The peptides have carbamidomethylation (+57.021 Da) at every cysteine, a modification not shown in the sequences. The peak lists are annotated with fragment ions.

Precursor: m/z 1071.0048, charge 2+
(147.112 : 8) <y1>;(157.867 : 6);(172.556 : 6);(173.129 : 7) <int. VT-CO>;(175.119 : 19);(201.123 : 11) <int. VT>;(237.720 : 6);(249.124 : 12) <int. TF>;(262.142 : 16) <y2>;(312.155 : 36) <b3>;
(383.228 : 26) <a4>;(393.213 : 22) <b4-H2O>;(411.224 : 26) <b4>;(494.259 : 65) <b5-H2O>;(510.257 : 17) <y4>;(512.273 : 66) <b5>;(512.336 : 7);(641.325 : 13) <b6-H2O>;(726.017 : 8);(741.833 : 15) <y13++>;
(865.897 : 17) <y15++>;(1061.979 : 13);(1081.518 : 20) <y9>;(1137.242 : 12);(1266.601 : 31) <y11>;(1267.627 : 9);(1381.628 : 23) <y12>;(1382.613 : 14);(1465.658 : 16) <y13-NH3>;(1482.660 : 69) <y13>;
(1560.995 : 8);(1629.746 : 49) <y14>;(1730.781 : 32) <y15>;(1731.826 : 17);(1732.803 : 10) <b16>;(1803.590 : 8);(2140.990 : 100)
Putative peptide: [Gln->pyro-Glu]-QVTVTFTDANGEQKETFDK 99%
Formula: C93H141N23O35; Monoisotopic mass: 2139.9960 Da; Explained intensity: 72%; Cleavages seen: 11 of 18; Taxon: Pseudomonas aeruginosa; Precursor neutral mass: 2139.995 Da; Order not shown by the fragments: Q1-T3, A9-N10, G11-E15

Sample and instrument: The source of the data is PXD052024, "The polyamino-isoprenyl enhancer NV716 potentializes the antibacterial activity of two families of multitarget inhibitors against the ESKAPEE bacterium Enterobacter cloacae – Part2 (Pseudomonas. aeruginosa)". Species sampled: Pseudomonas aeruginosa BWHPSA046. The sample: strain: PAO1; material: total cell lysate; extract: streptavidin enrichment of desthiobiotin-clicked proteins. The proteins underwent trypsin digestion. Mass spectrometer used: Q Exactive Plus. Note that fragments of known charge are reported as if singly charged.